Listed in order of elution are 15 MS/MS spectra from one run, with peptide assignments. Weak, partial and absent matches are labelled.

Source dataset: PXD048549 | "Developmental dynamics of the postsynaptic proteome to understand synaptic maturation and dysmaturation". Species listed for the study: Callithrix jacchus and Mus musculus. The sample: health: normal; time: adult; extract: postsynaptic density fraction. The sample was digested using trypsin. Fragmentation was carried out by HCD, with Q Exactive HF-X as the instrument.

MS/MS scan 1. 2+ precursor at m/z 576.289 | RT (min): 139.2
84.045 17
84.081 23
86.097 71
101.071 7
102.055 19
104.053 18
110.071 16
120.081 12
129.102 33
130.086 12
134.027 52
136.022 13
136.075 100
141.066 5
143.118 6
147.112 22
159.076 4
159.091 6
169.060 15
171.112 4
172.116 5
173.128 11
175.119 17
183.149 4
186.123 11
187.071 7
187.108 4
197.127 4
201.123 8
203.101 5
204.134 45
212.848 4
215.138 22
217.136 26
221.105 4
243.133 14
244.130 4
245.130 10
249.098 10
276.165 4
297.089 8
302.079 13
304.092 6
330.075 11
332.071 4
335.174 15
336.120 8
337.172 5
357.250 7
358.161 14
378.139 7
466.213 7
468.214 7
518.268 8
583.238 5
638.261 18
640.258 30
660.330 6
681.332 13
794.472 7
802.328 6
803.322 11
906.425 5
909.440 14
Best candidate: LEDLYNGATR
Assignment confidence: 0.80
Lower-ranked matches: other (confidence 0.20)
Observed mass: 1150.563 Da
Ions assigned: 175.12 = y1+ +R; 276.17 = y2+ +T; 518.27 = y5+ +NGA; 681.33 = y6+ +Y; 909.44 = y8+ +DL; 243.13 = b2+ +LE; 358.16 = b3+ +D; 215.14 = a2+; 84.05 = imm. E-H2O; 86.10 = imm. L/I; 102.06 = imm. E; 136.08 = imm. Y

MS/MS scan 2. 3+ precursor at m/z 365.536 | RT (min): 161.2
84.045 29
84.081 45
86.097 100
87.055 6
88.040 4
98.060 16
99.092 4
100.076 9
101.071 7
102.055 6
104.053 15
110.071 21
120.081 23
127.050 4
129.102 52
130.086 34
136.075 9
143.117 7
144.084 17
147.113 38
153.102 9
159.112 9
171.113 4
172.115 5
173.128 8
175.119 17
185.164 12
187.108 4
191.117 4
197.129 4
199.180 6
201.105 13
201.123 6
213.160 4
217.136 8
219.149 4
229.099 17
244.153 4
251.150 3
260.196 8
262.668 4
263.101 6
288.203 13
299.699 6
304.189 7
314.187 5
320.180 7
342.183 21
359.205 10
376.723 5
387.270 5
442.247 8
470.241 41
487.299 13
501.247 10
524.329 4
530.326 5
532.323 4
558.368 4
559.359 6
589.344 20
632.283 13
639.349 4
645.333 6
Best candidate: NEVLDHVLR
Assignment confidence: 0.85
Lower-ranked matches: other (confidence 0.15)
PTMs: none
Observed mass: 1093.586 Da
Stretches of unproven order: N1-V3
Ions assigned: 175.12 = y1+ +R; 288.20 = y2+ +L; 387.27 = y3+ +V; 524.33 = y4+ +H; 262.67 = y4++; 639.35 = y5+ +D; 320.18 = y5++; 376.72 = y6++ +L; 87.06 = a1+; 84.05 = imm. E-H2O; 86.10 = imm. L/I; 88.04 = imm. D; 102.06 = imm. E; 110.07 = imm. H

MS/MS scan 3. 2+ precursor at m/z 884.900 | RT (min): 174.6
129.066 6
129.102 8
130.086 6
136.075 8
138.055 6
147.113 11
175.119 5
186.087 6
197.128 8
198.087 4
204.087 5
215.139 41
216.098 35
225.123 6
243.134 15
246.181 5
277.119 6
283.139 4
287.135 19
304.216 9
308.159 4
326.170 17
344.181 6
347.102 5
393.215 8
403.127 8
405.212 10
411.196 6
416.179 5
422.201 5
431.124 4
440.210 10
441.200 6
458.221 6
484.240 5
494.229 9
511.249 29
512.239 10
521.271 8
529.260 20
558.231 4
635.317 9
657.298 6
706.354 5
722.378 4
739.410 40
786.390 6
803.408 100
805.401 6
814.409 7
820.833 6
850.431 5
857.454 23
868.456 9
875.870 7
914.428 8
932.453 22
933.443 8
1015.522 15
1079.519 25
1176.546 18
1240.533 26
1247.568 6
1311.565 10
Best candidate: EITNAC[+58.0055]FEPANQM[+15.9949]VK
Assignment confidence: 0.99
PTMs: carboxymethylation on C6 and oxidation on M13
Observed mass: 1767.785 Da
Stretches of unproven order: E1-I2
Ions assigned: 147.11 = y1+ +K; 246.18 = y2+ +V; 393.22 = y3+ +M[+15.9949]; 521.27 = y4+ +Q; 635.32 = y5+ +N; 706.35 = y6+ +A; 803.41 = y7+ +P; 932.45 = y8+ +E; 1079.52 = y9+ +F; 1240.53 = y10+ +C[+58.0055]; 1311.57 = y11+ +A; 243.13 = b2+ +EI; 344.18 = b3+ +T; 458.22 = b4+ +N; 529.26 = b5+ +A; 129.10 = y1-H2O+; 130.09 = y1-NH3+; 739.41 = y7-CH4SO+; 868.46 = y8-CH4SO+; 1015.52 = y9-CH4SO+; 1247.57 = y11-CH4SO+; 225.12 = b2-H2O+; 326.17 = b3-H2O+; 440.21 = b4-H2O+; 441.20 = b4-NH3+; 511.25 = b5-H2O+; 512.24 = b5-NH3+; 215.14 = a2+; 186.09 = int(NA); 198.09 = int(TN-H2O); 216.10 = int(TN); 277.12 = int(FE); 283.14 = int(PAN); 287.14 = int(TNA); 347.10 = int(NAC[+58.0055]); 411.20 = int(PANQ); 558.23 = int(PANQM[+15.9949]); 657.30 = int(PANQM[+15.9949]V)

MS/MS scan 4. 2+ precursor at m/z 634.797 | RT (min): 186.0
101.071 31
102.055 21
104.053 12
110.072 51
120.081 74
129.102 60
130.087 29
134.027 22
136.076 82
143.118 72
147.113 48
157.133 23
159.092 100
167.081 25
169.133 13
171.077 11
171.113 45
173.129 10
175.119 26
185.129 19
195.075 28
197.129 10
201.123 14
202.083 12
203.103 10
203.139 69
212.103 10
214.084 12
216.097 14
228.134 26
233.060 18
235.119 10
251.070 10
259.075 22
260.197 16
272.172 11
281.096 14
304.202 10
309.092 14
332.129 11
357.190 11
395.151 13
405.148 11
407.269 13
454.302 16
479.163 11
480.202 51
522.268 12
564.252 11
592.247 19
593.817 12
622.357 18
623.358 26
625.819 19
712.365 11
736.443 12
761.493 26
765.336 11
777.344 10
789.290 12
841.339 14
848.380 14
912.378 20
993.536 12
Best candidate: AVC[+58.0055]M[+15.9949]LSNTTAIA
Assignment confidence: 0.70
Lower-ranked matches: other (confidence 0.30)
Observed mass: 1267.579 Da
Ions assigned: 203.14 = y2+ +IA; 171.11 = b2+ +AV; 332.13 = b3+ +C[+58.0055]; 479.16 = b4+ +M[+15.9949]; 592.25 = b5+ +L; 185.13 = y2-H2O+; 143.12 = a2+; 564.25 = a5+; 104.05 = imm. M

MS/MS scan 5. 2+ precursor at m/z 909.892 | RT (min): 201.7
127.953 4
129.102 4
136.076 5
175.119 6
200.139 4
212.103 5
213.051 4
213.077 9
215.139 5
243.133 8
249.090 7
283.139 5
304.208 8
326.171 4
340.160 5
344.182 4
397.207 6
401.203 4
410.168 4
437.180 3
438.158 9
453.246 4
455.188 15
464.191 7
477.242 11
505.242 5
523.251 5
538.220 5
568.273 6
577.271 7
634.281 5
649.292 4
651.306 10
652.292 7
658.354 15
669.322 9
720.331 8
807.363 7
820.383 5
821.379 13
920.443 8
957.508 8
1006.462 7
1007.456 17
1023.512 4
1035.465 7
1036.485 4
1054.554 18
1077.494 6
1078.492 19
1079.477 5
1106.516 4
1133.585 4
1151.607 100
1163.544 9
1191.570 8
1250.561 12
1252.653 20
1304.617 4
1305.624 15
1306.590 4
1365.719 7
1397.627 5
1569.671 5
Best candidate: M[+15.9949]TN[+0.9840]GFSGADLTEIC[+58.0055]QR with an M+1 precursor
Assignment confidence: 0.90
PTMs: oxidation on M1, deamidation on N3 and carboxymethylation on C14
Observed mass: 1817.769 Da (M+1 peak)
Stretches of unproven order: M1-T2, N3-G4, T11-E12, C14-Q15
Ions assigned: 175.12 = y1+ +R; 464.19 = y3+ +C[+58.0055]Q; 577.27 = y4+ +I; 807.36 = y6+ +TE; 920.44 = y7+ +L; 1035.47 = y8+ +D; 1106.52 = y9+ +A; 1163.54 = y10+ +G; 1250.56 = y11+ +S; 1397.63 = y12+ +F; 1569.67 = y14+ +N[+0.9840]G; 249.09 = b2+ +M[+15.9949]T

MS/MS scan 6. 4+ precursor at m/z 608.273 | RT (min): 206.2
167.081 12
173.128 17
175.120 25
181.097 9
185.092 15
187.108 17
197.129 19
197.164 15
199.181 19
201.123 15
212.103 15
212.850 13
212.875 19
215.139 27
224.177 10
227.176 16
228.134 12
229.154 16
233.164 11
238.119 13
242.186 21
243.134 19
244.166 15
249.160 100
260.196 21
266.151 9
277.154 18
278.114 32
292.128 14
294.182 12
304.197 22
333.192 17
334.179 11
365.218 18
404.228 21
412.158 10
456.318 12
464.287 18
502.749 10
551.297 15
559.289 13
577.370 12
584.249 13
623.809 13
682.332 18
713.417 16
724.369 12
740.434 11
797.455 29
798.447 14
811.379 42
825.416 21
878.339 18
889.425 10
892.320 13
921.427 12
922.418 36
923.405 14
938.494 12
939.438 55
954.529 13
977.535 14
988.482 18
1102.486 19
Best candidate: VAHM[+15.9949]EFC[+58.0055]YQELC[+58.0055]QLAAERR with an M+1 precursor
Assignment confidence: 0.90
PTMs: oxidation on M4, carboxymethylation on C7 and carboxymethylation on C12
Observed mass: 2429.063 Da (M+1 peak)
Stretches of unproven order: V1-E5, F6-C7, Y8-Q9, C12-A15, A16-R18
Ions assigned: 175.12 = y1+ +R; 266.15 = y4++ +AER; 502.75 = y8++; 559.29 = y9++ +L; 623.81 = y10++ +E; 923.41 = y14++; 584.25 = b5+; 892.32 = b7+ +FC[+58.0055]

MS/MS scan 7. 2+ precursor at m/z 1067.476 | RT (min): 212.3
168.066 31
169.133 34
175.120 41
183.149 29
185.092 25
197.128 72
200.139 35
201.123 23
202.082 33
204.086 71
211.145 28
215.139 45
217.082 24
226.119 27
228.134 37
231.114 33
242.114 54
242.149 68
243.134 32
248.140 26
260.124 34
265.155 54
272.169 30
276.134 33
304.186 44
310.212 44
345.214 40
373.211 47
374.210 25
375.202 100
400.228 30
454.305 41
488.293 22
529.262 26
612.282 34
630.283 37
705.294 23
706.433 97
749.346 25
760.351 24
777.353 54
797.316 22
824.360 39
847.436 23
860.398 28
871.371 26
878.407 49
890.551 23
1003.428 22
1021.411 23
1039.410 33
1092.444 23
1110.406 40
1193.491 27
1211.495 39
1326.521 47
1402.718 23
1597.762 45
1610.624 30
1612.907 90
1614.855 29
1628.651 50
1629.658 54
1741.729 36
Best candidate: EIYSHFTC[+58.0055]ATDTSNIQFV
Assignment confidence: 0.99
PTMs: carboxymethylation on C8
Observed mass: 2132.937 Da
Stretches of unproven order: E1-I2, Y3-H5, A9-T10, T12-N14, F17-V18
Ions assigned: 265.16 = y2+ +FV; 243.13 = b2+ +EI; 630.28 = b5+ +YSH; 777.35 = b6+ +F; 878.41 = b7+ +T; 1039.41 = b8+ +C[+58.0055]; 1211.50 = b10+ +AT; 1326.52 = b11+ +D; 1628.65 = b14+ +TSN; 1741.73 = b15+ +I; 871.37 = b15++; 375.20 = y3-H2O+; 612.28 = b5-H2O+; 860.40 = b7-H2O+; 1021.41 = b8-H2O+; 1092.44 = b9-H2O+; 1193.49 = b10-H2O+; 705.29 = b12-H2O++; 1610.62 = b14-H2O+; 215.14 = a2+; 1629.66 = b14+ isotope

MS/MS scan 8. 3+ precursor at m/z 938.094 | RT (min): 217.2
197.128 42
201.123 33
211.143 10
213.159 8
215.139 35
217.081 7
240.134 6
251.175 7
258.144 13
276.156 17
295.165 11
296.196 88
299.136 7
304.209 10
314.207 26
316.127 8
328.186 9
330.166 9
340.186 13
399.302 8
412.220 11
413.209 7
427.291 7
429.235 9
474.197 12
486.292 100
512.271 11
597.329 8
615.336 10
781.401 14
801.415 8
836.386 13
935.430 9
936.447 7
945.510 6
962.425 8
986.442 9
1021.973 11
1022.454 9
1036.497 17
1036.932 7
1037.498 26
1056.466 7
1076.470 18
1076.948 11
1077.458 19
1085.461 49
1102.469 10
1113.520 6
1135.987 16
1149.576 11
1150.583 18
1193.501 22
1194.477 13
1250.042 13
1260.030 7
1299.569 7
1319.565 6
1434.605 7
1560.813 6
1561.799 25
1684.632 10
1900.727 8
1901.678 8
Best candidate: LTVIDTPGFGDQINNENC[+58.0055]WEPIEK plus a sodium ion in place of a proton (+21.982 Da), site not determined
Assignment confidence: 0.90
Observed mass: 2811.260 Da
Ions assigned: 276.16 = y2+ +EK; 486.29 = y4+ +PI; 615.34 = y5+ +E; 801.42 = y6+ +W; 962.43 = y7+ +C[+58.0055]; 1076.47 = y8+ +N; 1319.57 = y10+ +NE; 1036.93 = y17++; 1085.46 = y18++ +P; 1135.99 = y19++ +T; 1193.50 = y20++ +D; 1250.04 = y21++ +I; 1299.57 = y22++ +V; 215.14 = b2+ +LT; 314.21 = b3+ +V; 427.29 = b4+ +I; 258.14 = y2-H2O+; 597.33 = y5-H2O+; 1076.95 = y18-NH3++; 197.13 = b2-H2O+; 296.20 = b3-H2O+; 201.12 = int(TV); 211.14 = int(PI); 213.16 = int(VI); 217.08 = int(DT); 316.13 = int(WE); 328.19 = int(VID); 330.17 = int(IDT); 340.19 = int(EPI); 429.24 = int(TVID); 1077.46 = y18-NH3++ isotope

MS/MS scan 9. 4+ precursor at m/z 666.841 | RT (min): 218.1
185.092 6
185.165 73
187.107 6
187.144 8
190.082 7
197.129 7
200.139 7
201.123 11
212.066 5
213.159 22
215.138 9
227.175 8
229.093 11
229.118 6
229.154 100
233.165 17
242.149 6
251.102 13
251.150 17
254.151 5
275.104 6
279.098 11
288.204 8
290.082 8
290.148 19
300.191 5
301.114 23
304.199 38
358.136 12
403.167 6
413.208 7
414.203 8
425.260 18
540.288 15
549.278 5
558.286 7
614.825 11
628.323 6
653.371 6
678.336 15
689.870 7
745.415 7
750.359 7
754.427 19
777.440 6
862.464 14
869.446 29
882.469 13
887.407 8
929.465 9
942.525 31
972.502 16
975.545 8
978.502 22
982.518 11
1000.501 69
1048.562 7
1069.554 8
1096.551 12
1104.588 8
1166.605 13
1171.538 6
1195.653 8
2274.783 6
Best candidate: LVDGQIFC[+58.0055]LHGGLSPSIDTLDHIR
Assignment confidence: 0.90
PTMs: carboxymethylation on C8
Observed mass: 2663.335 Da
Stretches of unproven order: L1-V2, D3-S14, I23-R24
Ions assigned: 288.20 = y2+ +IR; 425.26 = y3+ +H; 540.29 = y4+ +D; 653.37 = y5+ +L; 754.43 = y6+ +T; 869.45 = y7+ +D; 982.52 = y8+ +I; 1069.55 = y9+ +S; 1166.61 = y10+ +P; 213.16 = b2+ +LV; 185.17 = a2+; 300.19 = a3+; 301.11 = int(DGQ)

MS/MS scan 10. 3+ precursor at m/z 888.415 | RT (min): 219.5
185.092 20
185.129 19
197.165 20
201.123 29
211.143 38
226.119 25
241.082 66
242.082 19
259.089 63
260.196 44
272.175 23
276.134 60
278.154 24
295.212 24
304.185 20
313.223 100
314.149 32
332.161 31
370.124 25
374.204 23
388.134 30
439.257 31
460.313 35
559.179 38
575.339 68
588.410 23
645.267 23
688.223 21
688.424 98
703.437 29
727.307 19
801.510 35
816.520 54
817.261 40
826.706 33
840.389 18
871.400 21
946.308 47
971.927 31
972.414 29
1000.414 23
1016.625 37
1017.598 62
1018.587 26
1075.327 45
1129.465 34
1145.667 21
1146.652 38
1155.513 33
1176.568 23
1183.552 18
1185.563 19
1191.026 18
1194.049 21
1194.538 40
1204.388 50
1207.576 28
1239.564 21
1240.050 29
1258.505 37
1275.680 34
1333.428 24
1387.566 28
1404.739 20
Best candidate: KAIPAGC[+58.0055]GDEEEEEEESILDTVLK with an M+1 precursor
Assignment confidence: 0.90
PTMs: carboxymethylation on C7
Observed mass: 2662.223 Da (M+1 peak)
Stretches of unproven order: K1-I3, P4-D9, E14-S17, T21-V22, L23-K24
Ions assigned: 260.20 = y2+ +LK; 460.31 = y4+ +TV; 575.34 = y5+ +D; 688.42 = y6+ +L; 801.51 = y7+ +I; 1275.68 = y11+; 313.22 = b3+ +KAI; 871.40 = b9+; 1387.57 = b13+; 295.21 = b3-H2O+; 226.12 = int(PAG); 370.12 = int(EEE-H2O); 388.13 = int(EEE); 559.18 = int(PAGC[+58.0055]GD)

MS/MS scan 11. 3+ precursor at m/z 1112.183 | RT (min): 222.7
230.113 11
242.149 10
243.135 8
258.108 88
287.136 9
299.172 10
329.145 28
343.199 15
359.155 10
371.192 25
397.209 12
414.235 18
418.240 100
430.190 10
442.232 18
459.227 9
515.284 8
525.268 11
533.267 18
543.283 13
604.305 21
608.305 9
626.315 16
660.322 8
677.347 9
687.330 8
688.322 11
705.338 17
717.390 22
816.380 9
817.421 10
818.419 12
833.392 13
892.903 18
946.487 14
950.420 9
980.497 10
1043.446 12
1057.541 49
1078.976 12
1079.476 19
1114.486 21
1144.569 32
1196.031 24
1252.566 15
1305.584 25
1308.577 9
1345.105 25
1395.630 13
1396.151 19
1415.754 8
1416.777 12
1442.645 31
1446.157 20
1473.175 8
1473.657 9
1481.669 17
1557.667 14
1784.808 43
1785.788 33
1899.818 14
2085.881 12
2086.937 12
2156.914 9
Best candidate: GAEIATTGQLYAAWDGGLDHC[+58.0055]SPGWLADGSVR with an M+2 precursor
Assignment confidence: 0.99
PTMs: carboxymethylation on C21
Observed mass: 3333.527 Da (M+2 peak)
Stretches of unproven order: G1-E3, G8-Q9, G16-L18, P23-W25, G29-R32
Ions assigned: 418.24 = y4+; 533.27 = y5+ +D; 604.31 = y6+ +A; 717.39 = y7+ +L; 1057.54 = y10+ +PGW; 1144.57 = y11+ +S; 1305.58 = y12+ +C[+58.0055]; 1442.65 = y13+ +H; 1557.67 = y14+ +D; 1784.81 = y17+ +GGL; 892.90 = y17++; 1899.82 = y18+ +D; 950.42 = y18++; 2085.88 = y19+ +W; 1043.45 = y19++; 2156.91 = y20+ +A; 1078.98 = y20++; 1114.49 = y21++ +A; 1196.03 = y22++ +Y; 1252.57 = y23++ +L; 1345.11 = y25++ +GQ; 1395.63 = y26++ +T; 1446.16 = y27++ +T; 1481.67 = y28++ +A; 258.11 = b3+ +GAE; 371.19 = b4+ +I; 442.23 = b5+ +A; 543.28 = b6+ +T; 1308.58 = b25++; 1473.18 = y28-NH3++; 525.27 = b6-H2O+; 626.32 = b7-H2O+; 230.11 = a3+; 343.20 = a4+; 414.24 = a5+; 515.28 = a6+; 242.15 = int(QL); 243.14 = int(EI); 287.14 = int(TGQ); 299.17 = int(GQL); 359.16 = int(DGSV); 1079.48 = y20++ isotope

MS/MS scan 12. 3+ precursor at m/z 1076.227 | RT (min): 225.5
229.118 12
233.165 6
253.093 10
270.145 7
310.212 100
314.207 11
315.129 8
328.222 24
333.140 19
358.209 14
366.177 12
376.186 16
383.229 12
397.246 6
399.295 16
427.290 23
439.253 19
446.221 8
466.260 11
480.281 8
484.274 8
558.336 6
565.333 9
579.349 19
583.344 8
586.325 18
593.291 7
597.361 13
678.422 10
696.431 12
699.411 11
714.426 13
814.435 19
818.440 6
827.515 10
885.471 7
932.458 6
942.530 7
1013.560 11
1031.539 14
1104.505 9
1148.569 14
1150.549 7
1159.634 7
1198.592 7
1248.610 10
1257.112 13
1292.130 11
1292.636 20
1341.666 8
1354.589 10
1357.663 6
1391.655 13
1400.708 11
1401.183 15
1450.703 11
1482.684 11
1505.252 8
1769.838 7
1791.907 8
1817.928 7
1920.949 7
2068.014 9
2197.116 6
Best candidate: LTIVSTVGFGDQINKEDSYKPIVEFIDAQ
Assignment confidence: 0.90
PTMs: none
Observed mass: 3225.659 Da
Stretches of unproven order: L1-I3, S5-V7, G8-D17, S18-Y19, P21-E24, D27-Q29
Ions assigned: 333.14 = y3+ +DAQ; 446.22 = y4+ +I; 593.29 = y5+ +F; 1031.54 = y9+; 1159.63 = y10+ +K; 1257.11 = y22++; 328.22 = b3+ +LTI; 427.29 = b4+ +V; 1817.93 = b17+; 2068.01 = b19+ +SY; 315.13 = y3-H2O+; 1248.61 = y22-NH3++; 310.21 = b3-H2O+; 597.36 = b6-H2O+; 696.43 = b7-H2O+; 399.30 = a4+; 229.12 = int(VE); 314.21 = int(TIV); 376.19 = int(VEF); 439.25 = int(PIVE); 586.33 = int(PIVEF)

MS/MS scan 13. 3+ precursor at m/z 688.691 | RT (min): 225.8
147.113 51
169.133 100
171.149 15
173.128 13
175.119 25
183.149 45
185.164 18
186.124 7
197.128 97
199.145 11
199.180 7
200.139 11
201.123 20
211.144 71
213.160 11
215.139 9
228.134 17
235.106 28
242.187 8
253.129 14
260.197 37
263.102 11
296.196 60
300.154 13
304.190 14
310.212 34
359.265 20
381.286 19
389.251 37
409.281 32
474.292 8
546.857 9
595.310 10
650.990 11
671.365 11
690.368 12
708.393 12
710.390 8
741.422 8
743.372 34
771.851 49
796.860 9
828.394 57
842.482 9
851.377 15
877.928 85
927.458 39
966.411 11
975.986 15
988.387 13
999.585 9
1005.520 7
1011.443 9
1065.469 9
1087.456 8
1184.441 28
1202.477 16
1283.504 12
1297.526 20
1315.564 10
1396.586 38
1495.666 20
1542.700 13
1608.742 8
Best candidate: LPVVIGGLLDVDC[+58.0055]SEDVIK with a sodium ion in place of a proton (+21.982 Da) (unlocalised)
Assignment confidence: 0.90
Observed mass: 2063.051 Da
Ions assigned: 147.11 = y1+ +K; 260.20 = y2+ +I; 359.27 = y3+ +V; 474.29 = y4+ +D; 690.37 = y6+ +SE; 851.38 = y7+ +C[+58.0055]; 988.39 = y8+ +D[+21.9819]; 1087.46 = y9+ +V; 1202.48 = y10+ +D; 1315.56 = y11+ +L; 1542.70 = y14+ +GGL; 771.85 = y14++; 828.39 = y15++ +I; 877.93 = y16++ +V; 927.46 = y17++ +V; 975.99 = y18++ +P; 650.99 = y18+++; 211.14 = b2+ +LP; 310.21 = b3+ +V; 409.28 = b4+ +V; 242.19 = y2-H2O+; 183.15 = a2+; 381.29 = a4+; 169.13 = int(PV-CO); 171.15 = int(VV-CO); 185.16 = int(VI-CO); 197.13 = int(PV); 199.15 = int(VV); 213.16 = int(VI); 228.13 = int(IGG); 296.20 = int(PVV)

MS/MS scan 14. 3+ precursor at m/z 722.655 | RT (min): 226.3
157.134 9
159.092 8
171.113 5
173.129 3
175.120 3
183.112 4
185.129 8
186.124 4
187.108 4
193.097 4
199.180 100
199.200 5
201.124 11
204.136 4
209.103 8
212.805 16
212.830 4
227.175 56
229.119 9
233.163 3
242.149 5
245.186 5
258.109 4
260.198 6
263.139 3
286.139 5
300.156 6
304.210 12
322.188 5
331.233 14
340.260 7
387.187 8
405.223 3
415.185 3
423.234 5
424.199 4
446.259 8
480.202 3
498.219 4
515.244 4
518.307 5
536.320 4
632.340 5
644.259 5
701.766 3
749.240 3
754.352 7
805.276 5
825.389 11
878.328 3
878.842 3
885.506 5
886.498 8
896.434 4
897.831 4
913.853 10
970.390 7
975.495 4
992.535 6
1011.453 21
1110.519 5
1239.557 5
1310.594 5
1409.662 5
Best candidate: LLLAGYDDFNC[+58.0055]NVWDALK with a calcium ion in place of two protons (+37.947 Da); the site is not settled
Assignment confidence: 0.40
Lower-ranked matches: other (confidence 0.60)
Observed mass: 2164.943 Da
Ions assigned: 260.20 = y2+ +LK; 331.23 = y3+ +A; 446.26 = y4+ +D; 632.34 = y5+ +W; 423.23 = y7++ +NV; 878.33 = y14++; 913.85 = y15++ +A; 970.39 = y16++ +L; 227.18 = b2+ +LL; 340.26 = b3+ +L; 199.18 = a2+; 157.13 = int(LA-CO); 185.13 = int(LA); 242.15 = int(LAG); 300.16 = int(DAL); 159.09 = imm. W

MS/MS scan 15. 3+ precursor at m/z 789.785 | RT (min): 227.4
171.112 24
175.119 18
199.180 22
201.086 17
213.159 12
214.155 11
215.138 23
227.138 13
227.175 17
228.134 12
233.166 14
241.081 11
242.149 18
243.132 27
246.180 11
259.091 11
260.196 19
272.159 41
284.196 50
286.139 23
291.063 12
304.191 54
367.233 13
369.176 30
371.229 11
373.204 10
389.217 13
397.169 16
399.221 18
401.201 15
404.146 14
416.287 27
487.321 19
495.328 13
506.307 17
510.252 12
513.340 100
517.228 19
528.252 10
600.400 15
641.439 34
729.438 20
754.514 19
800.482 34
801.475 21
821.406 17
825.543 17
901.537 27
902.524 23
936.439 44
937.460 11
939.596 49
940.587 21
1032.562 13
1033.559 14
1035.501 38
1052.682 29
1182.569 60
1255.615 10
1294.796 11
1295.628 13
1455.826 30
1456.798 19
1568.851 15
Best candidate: TGLENGILLC[+58.0055]ELLNAIKPGLVK with an M+1 precursor
Assignment confidence: 0.95
PTMs: carboxymethylation on C10
Observed mass: 2366.333 Da (M+1 peak)
Stretches of unproven order: T1-L3, N5-L9, E11-L12, G19-L20, V21-K22
Ions assigned: 246.18 = y2+ +VK; 416.29 = y4+ +GL; 513.34 = y5+ +P; 641.44 = y6+ +K; 754.51 = y7+ +I; 825.54 = y8+ +A; 939.60 = y9+ +N; 1052.68 = y10+ +L; 1294.80 = y12+ +EL; 1455.83 = y13+ +C[+58.0055]; 272.16 = b3+ +TGL; 401.20 = b4+ +E; 373.20 = a4+; 284.20 = int(GIL); 367.23 = int(PGLV); 404.15 = int(LC[+58.0055]E); 517.23 = int(LLC[+58.0055]E)